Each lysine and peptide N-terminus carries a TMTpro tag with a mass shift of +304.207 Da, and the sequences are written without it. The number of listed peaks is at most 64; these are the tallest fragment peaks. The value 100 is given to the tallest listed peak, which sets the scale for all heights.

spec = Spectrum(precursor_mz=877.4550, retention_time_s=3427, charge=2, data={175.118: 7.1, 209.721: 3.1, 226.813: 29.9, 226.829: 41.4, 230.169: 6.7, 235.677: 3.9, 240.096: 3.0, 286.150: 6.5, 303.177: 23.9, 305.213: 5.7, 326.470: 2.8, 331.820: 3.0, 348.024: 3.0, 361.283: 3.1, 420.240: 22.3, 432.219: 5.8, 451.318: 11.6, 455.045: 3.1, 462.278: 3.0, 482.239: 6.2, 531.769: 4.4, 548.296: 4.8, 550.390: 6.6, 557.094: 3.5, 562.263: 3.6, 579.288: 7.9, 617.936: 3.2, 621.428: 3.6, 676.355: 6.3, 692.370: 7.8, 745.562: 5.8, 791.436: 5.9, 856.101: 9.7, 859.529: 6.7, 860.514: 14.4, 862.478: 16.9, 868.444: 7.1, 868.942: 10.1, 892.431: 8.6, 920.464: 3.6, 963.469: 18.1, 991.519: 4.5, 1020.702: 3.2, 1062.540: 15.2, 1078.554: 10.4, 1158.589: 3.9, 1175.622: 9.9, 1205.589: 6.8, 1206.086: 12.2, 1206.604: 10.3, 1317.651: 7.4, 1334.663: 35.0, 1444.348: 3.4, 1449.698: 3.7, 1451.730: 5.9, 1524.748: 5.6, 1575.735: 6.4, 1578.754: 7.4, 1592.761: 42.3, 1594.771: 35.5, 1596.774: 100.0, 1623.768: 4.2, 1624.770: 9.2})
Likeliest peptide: DQQSQ(deam)AVLFEQR
ID confidence: 99%
Mods: deamidation on Q5
Molecular formula: C69[13C]7H121N19[15N]2O26
Theoretical neutral mass: 1752.8967 Da
Intensity explained: 39%
From protein: Bdellovibrio beta-sandwich domain-containing protein (Bd1859, Q6MLZ4)
Observed mass: 1752.895 Da
Assigned peaks: 1334.663 y11, 303.177 y2, 420.240 b1, 963.469 b6, 862.478 y7, 1062.540 b7, 1078.554 y9, 1206.604 y10, 868.942 parent-NH3^2+, 1175.622 b8, 892.431 b5, 579.288 y4, 692.370 y5, 1317.651 y11-NH3, 868.444 parent-H2O^2+, 175.118 y1, 286.150 y2-NH3, 676.355 b3, 1451.730 b10, 791.436 y6, 432.219 y3, 305.213 tag ion, 548.296 b2, 991.519 y8, 1158.589 b8-NH3, 562.263 y4-NH3

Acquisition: Proteins were subjected to digestion with trypsin. MS/MS acquired on Orbitrap Fusion Lumos.